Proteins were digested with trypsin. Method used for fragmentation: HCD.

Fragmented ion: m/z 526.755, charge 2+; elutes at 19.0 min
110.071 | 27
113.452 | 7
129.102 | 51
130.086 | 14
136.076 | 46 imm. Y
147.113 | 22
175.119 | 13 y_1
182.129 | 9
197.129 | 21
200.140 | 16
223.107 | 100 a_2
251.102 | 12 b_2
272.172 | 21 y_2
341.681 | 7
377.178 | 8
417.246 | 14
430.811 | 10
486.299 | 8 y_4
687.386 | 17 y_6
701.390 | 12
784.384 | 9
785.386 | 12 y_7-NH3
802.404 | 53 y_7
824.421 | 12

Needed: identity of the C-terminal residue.
The residue is arginine (R).

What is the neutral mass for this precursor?
From (m/z − 1.00728) × 2 we get 1051.495 Da.

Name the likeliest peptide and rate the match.
1. SYDNSTIPR (0.99)

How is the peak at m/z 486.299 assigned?
You are looking at y_4 at m/z 486.299, which corresponds to the last 4 residues (TIPR), charge 1+.